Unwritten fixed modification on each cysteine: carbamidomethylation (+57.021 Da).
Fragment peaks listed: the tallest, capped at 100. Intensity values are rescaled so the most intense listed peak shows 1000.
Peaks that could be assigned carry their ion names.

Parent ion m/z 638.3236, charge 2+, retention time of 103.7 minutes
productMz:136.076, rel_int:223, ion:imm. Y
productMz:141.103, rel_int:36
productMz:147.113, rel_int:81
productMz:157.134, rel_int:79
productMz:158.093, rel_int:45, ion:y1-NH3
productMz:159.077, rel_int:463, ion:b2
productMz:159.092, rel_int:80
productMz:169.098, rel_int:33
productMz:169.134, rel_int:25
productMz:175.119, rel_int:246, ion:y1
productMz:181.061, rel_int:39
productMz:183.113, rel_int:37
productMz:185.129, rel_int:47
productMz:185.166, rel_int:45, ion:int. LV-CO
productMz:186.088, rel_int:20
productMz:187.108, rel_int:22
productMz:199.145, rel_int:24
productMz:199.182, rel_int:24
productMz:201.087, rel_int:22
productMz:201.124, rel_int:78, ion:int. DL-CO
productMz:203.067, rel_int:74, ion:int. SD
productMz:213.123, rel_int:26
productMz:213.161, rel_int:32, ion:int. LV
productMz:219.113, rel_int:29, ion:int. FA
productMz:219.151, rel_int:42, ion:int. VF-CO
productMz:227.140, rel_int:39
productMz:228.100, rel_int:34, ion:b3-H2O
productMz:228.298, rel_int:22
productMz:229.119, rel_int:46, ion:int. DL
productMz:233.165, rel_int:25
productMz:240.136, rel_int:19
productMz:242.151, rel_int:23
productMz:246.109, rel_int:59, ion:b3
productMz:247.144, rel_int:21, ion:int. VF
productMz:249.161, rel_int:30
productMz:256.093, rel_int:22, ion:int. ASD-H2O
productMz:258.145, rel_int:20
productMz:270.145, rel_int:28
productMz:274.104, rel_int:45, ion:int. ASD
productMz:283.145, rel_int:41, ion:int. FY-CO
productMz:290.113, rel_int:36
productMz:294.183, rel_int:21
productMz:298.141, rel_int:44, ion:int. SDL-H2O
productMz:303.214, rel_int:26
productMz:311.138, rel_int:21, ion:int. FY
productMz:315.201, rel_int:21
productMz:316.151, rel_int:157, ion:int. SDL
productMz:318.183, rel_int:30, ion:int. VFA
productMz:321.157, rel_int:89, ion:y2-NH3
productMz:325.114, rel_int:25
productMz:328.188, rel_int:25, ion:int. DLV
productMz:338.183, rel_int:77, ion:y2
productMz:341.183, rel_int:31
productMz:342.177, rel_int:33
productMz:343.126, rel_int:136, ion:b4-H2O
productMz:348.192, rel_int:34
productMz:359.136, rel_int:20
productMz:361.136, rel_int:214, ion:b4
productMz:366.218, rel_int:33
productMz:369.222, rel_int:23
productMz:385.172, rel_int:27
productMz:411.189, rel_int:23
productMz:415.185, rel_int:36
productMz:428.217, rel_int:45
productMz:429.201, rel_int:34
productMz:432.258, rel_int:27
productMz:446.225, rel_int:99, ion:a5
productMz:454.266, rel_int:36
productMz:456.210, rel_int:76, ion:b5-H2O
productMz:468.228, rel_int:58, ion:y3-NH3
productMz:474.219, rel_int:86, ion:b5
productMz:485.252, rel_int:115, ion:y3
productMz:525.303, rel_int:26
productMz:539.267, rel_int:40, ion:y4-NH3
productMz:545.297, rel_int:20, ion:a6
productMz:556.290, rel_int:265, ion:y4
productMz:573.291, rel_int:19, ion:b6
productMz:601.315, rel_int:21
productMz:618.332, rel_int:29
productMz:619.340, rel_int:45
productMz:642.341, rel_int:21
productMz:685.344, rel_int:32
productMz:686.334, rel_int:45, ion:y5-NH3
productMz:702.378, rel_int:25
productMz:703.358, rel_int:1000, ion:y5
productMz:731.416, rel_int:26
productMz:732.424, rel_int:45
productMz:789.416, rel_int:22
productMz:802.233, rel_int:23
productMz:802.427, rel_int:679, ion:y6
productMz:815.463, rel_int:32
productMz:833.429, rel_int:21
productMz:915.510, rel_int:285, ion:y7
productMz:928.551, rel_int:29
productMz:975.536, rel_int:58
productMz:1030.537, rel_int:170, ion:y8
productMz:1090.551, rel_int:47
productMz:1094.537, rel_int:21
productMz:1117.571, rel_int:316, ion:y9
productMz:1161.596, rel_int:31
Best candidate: SASDLVFAFYR (prob. 0.99)
Modifications: none
Chemical formula: C60H86N14O17
Explained intensity: 75%
Bond coverage: 9 of 10
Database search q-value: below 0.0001
Protein match: Uncharacterized protein (A0A8R2DK21)
Position in protein: 200-210

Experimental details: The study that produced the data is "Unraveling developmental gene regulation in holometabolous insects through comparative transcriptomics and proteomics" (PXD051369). The sample derives from Bombyx mori. Sample details: material: whole animal; time: pupa, day 3 post-pupation; stage: pupa. The peptides come from proteins digested with trypsin. MS instrument: Orbitrap Exploris 480 | fragmentation: HCD.